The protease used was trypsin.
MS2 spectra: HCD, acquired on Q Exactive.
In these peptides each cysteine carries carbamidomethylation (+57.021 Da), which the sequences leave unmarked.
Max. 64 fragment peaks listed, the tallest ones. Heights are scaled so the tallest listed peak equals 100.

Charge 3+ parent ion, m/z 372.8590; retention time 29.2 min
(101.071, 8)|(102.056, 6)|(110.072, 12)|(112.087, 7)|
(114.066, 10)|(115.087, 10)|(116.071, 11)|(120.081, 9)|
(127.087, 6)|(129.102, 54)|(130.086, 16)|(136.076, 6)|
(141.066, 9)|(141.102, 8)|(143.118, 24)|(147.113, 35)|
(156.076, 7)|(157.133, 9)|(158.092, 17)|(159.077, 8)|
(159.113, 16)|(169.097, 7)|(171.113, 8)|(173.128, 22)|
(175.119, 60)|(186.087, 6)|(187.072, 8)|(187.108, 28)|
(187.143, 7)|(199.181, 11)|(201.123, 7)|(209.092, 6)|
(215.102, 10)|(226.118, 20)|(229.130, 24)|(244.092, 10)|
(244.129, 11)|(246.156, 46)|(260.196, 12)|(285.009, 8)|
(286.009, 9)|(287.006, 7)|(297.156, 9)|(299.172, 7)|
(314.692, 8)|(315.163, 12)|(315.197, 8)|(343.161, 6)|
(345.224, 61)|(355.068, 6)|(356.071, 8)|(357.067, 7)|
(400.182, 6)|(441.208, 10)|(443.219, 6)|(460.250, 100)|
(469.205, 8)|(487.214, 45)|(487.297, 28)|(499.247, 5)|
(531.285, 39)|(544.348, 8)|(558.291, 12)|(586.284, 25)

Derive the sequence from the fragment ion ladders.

The neutral mass is 1115.555 Da for the 3+ precursor at m/z 372.8590.

The y series goes from the C-terminus, and its starting value is water plus a proton (19.018):
y1 175.119: +156.101 = R
y2 246.156: +71.037 = A
y3 345.224: +99.068 = V
y4 460.250: +115.026 = D
y5 531.285: +71.035 = A
What remains between the final y ion and the whole peptide (MH+)? 585.28 = residues not identified by this step

b series, read from the N-terminus, beginning at a proton (1.007):
b2 244.129: +243.122 = tentatively D + K, or R + S, order unknown
b3 315.163: +71.034 = A
b5 487.214: +172.051 = tentatively D + G, order unknown
b6 586.284: +99.070 = V

From these steps alone: {243.122}A{172.051}VADVAR.

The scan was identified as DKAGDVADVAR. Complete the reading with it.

The gap of 243.122 is DK, calculated 243.122.
The gap of 172.051 is GD, calculated 172.048.
The peptide's calculated mass is 1115.557 Da.

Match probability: 99%
Identified fragments: imm(R-17) (112.087); int. VA-28 (143.118); y1-17 (158.092); int. AD-28 (159.077); int. VA (171.113); y1 (175.119); int. AD (187.072); int. DV-28 (187.108); int. DV (215.102); b2-18 (226.118); y2-17 (229.130); int. AGD (244.092); b2 (244.129); y2 (246.156); b3-18 (297.156); b3 (315.163); int. AGDV (343.161); y3 (345.224); y4-17 (443.219); y4 (460.250); b5-18 (469.205); b5 (487.214); y5 (531.285); a6 (558.291); b6 (586.284)